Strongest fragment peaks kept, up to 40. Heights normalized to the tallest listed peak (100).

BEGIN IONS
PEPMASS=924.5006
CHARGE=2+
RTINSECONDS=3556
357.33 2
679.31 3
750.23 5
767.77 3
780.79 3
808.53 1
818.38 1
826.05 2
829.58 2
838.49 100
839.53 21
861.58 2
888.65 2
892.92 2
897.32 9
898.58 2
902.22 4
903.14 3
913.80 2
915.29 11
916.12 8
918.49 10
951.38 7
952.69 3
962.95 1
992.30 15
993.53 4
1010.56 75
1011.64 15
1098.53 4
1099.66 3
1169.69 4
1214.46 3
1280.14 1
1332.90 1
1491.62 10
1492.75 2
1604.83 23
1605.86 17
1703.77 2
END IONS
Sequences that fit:
1. VLSDTYAFIPPTWIPK: low, 50%
2. VISDTYAFIPPTWIPK: low, 50%
I/L variants: identical fragment masses.
Observed mass: 1846.987 Da
Interpreted peaks under the best match: 357.33 = y_3, 838.49 = y_7, 951.38 = y_8, 1098.53 = y_9, 1169.69 = y_10, 679.31 = b_6, 750.23 = b_7, 897.32 = b_8, 1010.56 = b_9, 1491.62 = b_13, 1604.83 = b_14, 992.30 = b_9-18, 915.29 = prec-18^2, 839.53 = y_7 isotope, 1011.64 = b_9 isotope, 1099.66 = y_9 isotope, 1492.75 = b_13 isotope, 1605.86 = b_14 isotope

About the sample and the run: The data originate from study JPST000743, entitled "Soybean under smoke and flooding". Sample details: organism: Glycine max. The peptides result from digestion with trypsin. Instrument used: LTQ Orbitrap. Fragment tolerance: 0.5 m/z.